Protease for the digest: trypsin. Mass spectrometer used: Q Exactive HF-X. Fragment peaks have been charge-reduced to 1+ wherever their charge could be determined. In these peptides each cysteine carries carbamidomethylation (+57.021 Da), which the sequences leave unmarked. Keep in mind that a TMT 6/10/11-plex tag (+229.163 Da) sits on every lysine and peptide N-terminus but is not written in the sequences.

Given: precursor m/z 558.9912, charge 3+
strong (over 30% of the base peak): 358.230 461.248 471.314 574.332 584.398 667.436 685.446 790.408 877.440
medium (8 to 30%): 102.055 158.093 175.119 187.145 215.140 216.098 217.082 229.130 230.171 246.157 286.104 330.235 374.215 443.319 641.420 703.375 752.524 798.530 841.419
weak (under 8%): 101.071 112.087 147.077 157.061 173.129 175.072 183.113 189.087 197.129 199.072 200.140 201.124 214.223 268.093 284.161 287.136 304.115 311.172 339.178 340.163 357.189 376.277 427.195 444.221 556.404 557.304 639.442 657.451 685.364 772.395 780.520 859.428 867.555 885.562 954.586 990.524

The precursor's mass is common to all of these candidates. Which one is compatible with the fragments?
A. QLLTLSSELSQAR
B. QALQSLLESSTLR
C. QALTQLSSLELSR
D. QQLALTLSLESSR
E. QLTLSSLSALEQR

A, peptide QLLTLSSELSQAR. Matches (b and y ions) = 15 for A, 2 for B, 2 for C, 2 for D and 6 for E.

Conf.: 99%
Assignments: y1 at 175.119; y2 at 246.157; y3 at 374.215; y4 at 461.248; y5 at 574.332; y6 at 703.375; y7 at 790.408; y8 at 877.440; y9 at 990.524; b1 at 358.230; b2 at 471.314; b3 at 584.398; b4 at 685.446; b5 at 798.530; b6 at 885.562; y1-NH3 at 158.093; y2-NH3 at 229.130; y3-NH3 at 357.189; y4-NH3 at 444.221; y5-NH3 at 557.304; y6-H2O at 685.364; y7-H2O at 772.395; y8-H2O at 859.428; b4-H2O at 667.436; b5-H2O at 780.520; b6-H2O at 867.555; b7-H2O at 954.586; a1 at 330.235; a2 at 443.319; a3 at 556.404; a4 at 657.451; internal-SS-CO at 147.077; internal-SS-H2O at 157.061; internal-LS-CO at 173.129; internal-SS at 175.072; internal-LS-H2O at 183.113; internal-LT-CO at 187.145; internal-SE-CO at 189.087; internal-LT-H2O at 197.129; internal-SE-H2O at 199.072; internal-LS at 201.124; internal-LT at 215.140; internal-SQ at 216.098; internal-SE at 217.082; internal-SSE-H2O at 286.104; internal-SQA at 287.136; internal-SSE at 304.115; imm. Q at 101.071; imm. E at 102.055; imm. R-NH3 at 112.087; tag ion at 230.171